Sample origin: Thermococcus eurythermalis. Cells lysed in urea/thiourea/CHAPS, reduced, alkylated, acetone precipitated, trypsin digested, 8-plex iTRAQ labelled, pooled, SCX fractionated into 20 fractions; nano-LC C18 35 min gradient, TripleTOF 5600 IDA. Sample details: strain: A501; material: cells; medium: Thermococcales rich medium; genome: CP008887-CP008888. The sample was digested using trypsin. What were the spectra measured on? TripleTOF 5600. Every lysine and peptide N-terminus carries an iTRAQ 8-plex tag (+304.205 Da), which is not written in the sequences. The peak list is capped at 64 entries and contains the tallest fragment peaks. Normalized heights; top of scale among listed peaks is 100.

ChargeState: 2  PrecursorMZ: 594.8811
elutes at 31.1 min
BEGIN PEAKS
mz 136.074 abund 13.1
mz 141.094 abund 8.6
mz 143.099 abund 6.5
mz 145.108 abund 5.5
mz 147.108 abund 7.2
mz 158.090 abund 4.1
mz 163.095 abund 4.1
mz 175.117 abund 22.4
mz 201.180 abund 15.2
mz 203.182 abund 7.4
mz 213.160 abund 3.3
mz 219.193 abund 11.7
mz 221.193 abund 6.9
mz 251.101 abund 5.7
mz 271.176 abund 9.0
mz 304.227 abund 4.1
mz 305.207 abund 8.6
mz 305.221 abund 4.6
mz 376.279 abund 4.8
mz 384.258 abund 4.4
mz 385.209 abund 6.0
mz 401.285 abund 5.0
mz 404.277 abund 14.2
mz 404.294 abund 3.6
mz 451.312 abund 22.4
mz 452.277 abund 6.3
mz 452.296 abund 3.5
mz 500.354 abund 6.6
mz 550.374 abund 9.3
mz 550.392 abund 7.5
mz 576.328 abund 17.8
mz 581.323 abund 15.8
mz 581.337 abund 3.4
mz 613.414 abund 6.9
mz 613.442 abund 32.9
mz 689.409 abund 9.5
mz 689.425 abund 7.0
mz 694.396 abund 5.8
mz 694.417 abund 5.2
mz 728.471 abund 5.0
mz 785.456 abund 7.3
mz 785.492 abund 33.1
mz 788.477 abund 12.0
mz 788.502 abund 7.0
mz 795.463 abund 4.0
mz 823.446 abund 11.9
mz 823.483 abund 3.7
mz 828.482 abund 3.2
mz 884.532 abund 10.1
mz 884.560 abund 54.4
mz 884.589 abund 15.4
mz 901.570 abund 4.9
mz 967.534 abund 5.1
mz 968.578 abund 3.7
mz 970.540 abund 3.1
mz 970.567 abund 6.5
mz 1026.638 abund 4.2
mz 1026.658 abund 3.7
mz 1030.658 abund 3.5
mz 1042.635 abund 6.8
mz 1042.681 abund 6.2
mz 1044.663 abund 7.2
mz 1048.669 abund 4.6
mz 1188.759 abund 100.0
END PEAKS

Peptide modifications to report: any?
No, none.

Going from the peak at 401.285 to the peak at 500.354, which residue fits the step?
Subtraction gives 99.069, which matches the residue mass of valine (V) (99.068).

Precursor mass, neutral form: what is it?
The expression (m/z − 1.00728) × 2 evaluates to 1187.748 Da.

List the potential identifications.
VGDIVILR (high)

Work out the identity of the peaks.
1188.759 parent+, 785.492 y7+, 613.442 y5+, 175.117 y1+, 576.328 b3+, 404.277 b1+, 788.477 b5+, 689.409 b4+, 271.176 y2-NH3+, 500.354 y4+, 385.209 int. GDIV, 401.285 y3+, 728.471 y6+, 901.570 b6+, 376.279 a1+, 384.258 y3-NH3+, 158.090 y1-NH3+

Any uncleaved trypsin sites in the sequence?
The peptide contains none.